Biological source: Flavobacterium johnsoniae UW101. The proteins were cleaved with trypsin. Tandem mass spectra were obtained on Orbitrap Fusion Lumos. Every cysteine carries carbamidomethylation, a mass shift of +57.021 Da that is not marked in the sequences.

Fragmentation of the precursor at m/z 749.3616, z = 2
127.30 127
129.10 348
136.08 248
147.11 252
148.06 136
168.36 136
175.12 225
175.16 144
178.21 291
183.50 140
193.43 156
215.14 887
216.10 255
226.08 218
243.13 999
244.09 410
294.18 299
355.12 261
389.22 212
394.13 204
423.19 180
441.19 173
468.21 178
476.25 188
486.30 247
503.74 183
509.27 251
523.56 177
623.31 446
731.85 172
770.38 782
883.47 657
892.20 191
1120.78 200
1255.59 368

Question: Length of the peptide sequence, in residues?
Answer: Residues: 12.

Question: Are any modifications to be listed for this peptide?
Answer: No, nothing to report.

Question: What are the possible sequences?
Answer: LEENELFNTNFK
Match confidence: 99%

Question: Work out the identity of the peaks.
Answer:
mz,ion
129.10,y1-H2O
147.11,y1
215.14,a2
216.10,internal NT
226.08,internal EN-H2O
243.13,b2
244.09,internal EN
294.18,y2
468.21,b4-H2O
476.25,internal LFNT
509.27,y4
623.31,y5
770.38,y6
883.47,y7
1255.59,y10